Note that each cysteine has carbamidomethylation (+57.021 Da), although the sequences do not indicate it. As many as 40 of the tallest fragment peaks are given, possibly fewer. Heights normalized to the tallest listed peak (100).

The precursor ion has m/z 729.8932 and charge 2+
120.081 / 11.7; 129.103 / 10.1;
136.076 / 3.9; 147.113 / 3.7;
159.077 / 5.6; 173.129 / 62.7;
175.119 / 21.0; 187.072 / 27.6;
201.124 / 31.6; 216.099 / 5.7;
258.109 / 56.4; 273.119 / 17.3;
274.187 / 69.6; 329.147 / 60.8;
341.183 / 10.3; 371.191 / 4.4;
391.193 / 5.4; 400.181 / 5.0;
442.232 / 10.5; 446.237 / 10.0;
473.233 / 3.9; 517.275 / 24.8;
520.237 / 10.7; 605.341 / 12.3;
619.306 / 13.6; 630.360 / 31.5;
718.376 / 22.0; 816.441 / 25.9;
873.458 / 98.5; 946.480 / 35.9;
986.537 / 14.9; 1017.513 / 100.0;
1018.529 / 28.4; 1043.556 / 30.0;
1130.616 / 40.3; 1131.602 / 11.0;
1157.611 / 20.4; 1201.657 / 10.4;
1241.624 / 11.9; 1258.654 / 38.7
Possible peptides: {"TVTNGLGWIAGDVR": "secure"}
Modified residues: none; Formula: C64H103N19O20; Monoisotopic mass: 1457.7627 Da; Precursor mass error: +6.3 ppm; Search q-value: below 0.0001; Protein: Imidazole glycerol phosphate synthase subunit HisH (hisH, Q57AH5); Taxon: Brucella abortus; Measured neutral mass: 1457.772 Da
Explained peaks: a2 = 173.13, y1 = 175.12, b2 = 201.12, internal TN = 216.10, internal TNG = 273.12, y2 = 274.19, y4 = 446.24, b5 = 473.23, y5 = 517.28, y6 = 630.36, y7 = 816.44, y8 = 873.46, y9 = 986.54, y10 = 1043.56, y11 = 1157.61, y12-NH3 = 1241.62, y12 = 1258.65
Looks chimeric with: DAAAIAEVVVETDR (2+), giving b2 = 187.07, b3 = 258.11, b4 = 329.15, y3 = 391.19, b5 = 442.23, y4 = 520.24, y5 = 619.31, y6 = 718.38, y8 = 946.48

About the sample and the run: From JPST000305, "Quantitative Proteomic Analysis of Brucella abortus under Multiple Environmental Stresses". The sample derives from Brucella abortus. Recorded for this sample: strain: 104-M; material: cells. Protease for the digest: trypsin. Analysis was carried out on Q Exactive.